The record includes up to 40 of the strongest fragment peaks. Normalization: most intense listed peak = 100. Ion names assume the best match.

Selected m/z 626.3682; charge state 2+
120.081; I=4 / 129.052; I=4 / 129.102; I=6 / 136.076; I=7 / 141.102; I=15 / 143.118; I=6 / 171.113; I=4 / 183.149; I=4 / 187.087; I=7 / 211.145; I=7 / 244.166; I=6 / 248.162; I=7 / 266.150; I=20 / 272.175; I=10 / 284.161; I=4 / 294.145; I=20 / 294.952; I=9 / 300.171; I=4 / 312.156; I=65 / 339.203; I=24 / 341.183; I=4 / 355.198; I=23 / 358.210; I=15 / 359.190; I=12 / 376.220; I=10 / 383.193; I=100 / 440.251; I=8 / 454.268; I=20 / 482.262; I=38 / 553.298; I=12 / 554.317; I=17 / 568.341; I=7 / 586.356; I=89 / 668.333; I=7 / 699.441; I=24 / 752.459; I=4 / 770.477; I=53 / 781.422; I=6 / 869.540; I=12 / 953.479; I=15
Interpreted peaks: [(248.162, "y2+ +TK"), (376.220, "y3+ +Q"), (586.356, "y5+ +PL"), (699.441, "y6+ +L"), (770.477, "y7+ +A"), (869.540, "y8+ +V"), (312.156, "b3+ +(pyro)-QSL"), (383.193, "b4+ +A"), (482.262, "b5+ +V"), (553.298, "b6+ +A"), (129.102, "y1-H2O+"), (358.210, "y3-H2O+"), (359.190, "y3-NH3+"), (568.341, "y5-H2O+"), (294.145, "b3-H2O+"), (284.161, "a3+"), (355.198, "a4+"), (454.268, "a5+"), (143.118, "AV-CO internal"), (171.113, "AV internal"), (183.149, "LP-CO internal"), (211.145, "LP internal"), (339.203, "PLQ internal"), (440.251, "PLQT internal")]
ID: (pyro)-QSLAVALPLQTK
Confidence in the match: 0.99
Formula: C57H98N14O17 | Mass error: -1.3 ppm | Share of listed intensity explained: 81% | Source protein: Pleiotropic regulator 1 (PLRG1, O43660)

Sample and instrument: Source organism: Homo sapiens. For these spectra the fragmentation method was HCD.